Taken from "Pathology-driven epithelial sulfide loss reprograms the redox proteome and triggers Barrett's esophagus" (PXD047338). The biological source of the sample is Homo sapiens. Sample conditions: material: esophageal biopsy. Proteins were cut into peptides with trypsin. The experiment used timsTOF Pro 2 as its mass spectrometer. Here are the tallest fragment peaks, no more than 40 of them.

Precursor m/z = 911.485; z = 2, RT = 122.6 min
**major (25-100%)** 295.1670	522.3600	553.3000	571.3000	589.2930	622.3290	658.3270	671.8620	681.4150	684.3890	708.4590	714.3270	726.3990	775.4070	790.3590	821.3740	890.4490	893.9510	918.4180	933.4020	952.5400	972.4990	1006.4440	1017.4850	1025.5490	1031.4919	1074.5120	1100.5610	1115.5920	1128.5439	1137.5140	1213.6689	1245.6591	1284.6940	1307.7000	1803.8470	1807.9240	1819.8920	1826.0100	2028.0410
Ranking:
1) VILPVSVDEYQVGQLY - 90%
Mods: none
Elemental formula: C85H132N18O26
Monoisotopic mass: 1820.9560 Da
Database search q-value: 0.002
Organism: Homo sapiens
Residues whose order the peaks leave open: V1-V5, S6-V7, D8-E9, Q11-Q14, L15-Y16
Ions assigned: y2 295.1670 | b5 522.3600 | b7 708.4590 | b9 952.5400 | b10 1115.5920